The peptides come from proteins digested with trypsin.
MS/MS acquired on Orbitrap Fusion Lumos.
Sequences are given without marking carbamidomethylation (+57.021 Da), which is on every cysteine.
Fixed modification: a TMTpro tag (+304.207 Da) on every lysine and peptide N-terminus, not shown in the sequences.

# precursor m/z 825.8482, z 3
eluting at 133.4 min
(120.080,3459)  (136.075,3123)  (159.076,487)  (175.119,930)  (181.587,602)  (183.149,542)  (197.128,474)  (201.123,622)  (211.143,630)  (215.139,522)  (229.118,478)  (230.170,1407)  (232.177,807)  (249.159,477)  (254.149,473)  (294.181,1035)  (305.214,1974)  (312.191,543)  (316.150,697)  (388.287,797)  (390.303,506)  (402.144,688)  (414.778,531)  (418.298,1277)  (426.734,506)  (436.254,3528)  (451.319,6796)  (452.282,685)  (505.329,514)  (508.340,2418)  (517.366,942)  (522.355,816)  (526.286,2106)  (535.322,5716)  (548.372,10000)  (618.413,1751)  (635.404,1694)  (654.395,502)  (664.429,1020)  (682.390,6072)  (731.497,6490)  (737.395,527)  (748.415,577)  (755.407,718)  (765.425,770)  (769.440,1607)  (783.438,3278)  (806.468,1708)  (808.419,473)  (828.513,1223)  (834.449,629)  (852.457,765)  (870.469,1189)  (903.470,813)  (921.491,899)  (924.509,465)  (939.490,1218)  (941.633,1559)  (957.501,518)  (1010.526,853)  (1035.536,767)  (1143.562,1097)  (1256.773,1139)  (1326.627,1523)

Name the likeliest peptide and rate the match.
* LSILPITVDILVETGVGK | high

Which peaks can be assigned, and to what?
294.18 -> internal PIT-H2O; 305.21 -> tag ion; 312.19 -> internal PIT; 316.15 -> internal TVD; 390.30 -> a1; 418.30 -> b1; 451.32 -> y1; 505.33 -> b2; 508.34 -> y2; 526.29 -> internal PITVD; 618.41 -> b3; 664.43 -> y4; 731.50 -> b4; 941.63 -> b6; 1256.77 -> b9

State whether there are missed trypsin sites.
Zero missed sites.

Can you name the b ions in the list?
b1, b2, b3, b4, b6 and b9.

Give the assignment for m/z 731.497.
The peak at m/z 731.497 belongs to b4, i.e. the first 4 residues (LSIL), charge 1+.